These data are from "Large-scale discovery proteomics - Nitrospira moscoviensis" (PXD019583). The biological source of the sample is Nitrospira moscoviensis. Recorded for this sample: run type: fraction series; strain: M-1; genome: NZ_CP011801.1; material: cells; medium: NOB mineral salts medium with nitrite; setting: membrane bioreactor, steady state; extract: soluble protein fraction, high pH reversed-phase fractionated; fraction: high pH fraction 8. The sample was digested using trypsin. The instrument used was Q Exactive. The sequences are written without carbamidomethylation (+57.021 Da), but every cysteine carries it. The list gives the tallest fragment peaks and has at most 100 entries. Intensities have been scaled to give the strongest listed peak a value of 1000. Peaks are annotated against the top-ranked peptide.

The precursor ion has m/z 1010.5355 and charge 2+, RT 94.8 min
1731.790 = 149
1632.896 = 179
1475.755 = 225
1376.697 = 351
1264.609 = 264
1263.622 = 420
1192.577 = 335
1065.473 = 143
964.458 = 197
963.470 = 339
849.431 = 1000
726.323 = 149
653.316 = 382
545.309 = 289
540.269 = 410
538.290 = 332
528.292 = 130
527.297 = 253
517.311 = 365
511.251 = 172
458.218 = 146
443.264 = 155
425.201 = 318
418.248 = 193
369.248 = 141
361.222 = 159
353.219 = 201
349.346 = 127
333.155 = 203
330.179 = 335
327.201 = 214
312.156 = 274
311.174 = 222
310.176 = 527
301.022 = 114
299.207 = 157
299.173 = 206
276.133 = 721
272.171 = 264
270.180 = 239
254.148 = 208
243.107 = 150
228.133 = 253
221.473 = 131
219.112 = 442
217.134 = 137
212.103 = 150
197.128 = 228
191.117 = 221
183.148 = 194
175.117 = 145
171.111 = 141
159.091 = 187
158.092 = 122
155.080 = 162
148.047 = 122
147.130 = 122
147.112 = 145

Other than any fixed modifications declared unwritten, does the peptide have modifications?
Modifications to report: none.

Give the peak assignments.
y1 = 147.11, y2 = 310.18, y3 = 425.20, y4 = 538.29, y5 = 653.32, y7 = 849.43, y8 = 963.47, y10 = 1192.58, y11 = 1263.62, y12 = 1376.70, y13 = 1475.76, b2 = 219.11, b3 = 276.13, b6 = 545.31, b6-H2O = 527.30, a2 = 191.12, a6 = 517.31, GL internal = 171.11, PV internal = 197.13, NP internal = 212.10, GLG internal = 228.13, QN internal = 243.11, LGV internal = 270.18, PVD internal = 312.16, GLGV internal = 327.20, LGVV internal = 369.25

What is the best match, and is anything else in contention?
AFGLGVVLATQNPVDLDYK
Assignment confidence: firm
Alternatives: none